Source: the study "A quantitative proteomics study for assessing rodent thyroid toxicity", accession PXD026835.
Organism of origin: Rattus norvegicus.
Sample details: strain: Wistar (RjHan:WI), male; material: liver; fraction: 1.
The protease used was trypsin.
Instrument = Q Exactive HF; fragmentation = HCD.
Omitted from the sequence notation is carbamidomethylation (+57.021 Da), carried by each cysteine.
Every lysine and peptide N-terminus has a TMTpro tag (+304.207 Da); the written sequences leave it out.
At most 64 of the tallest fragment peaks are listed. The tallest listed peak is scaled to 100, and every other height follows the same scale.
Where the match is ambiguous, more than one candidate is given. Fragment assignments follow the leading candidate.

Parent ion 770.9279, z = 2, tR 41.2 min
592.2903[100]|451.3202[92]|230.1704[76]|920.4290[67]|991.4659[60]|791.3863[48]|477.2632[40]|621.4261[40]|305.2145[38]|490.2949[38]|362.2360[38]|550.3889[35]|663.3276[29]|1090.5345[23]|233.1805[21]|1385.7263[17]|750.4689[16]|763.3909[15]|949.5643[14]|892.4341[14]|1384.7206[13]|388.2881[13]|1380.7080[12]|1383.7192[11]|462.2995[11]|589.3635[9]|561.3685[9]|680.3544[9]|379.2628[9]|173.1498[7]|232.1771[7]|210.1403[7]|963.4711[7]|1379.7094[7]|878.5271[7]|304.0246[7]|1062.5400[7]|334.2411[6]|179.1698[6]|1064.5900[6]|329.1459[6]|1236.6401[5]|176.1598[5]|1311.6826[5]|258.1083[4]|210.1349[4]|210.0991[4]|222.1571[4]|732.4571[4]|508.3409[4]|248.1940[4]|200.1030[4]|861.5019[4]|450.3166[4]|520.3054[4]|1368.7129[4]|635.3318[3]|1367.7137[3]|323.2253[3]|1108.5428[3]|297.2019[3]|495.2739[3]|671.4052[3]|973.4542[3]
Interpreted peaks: {"451.3202": "y1", "550.3889": "y2", "621.4261": "y3", "750.4689": "y4", "878.5271": "y5", "949.5643": "y6", "1064.5900": "y7", "362.2360": "b1", "477.2632": "b2", "592.2903": "b3", "663.3276": "b4", "791.3863": "b5", "920.4290": "b6", "991.4659": "b7", "1090.5345": "b8", "732.4571": "y4-18", "861.5019": "y5-17", "973.4542": "b7-18", "334.2411": "a1", "635.3318": "a4", "763.3909": "a5", "892.4341": "a6", "963.4711": "a7", "1062.5400": "a8", "200.1030": "internal-AQ", "258.1083": "internal-QE", "329.1459": "internal-AQE", "305.2145": "whole tag"}
Interpretation: GDDAQEAVK
Chance of being right: 0.99
PTMs: only the fixed ones
Chemical formula: C53[13C]14H111N13[15N]4O23
Error: +1.5 ppm
Backbone bonds with an ion: 8 of 8
Species: Rattus norvegicus
Observed mass: 1539.841 Da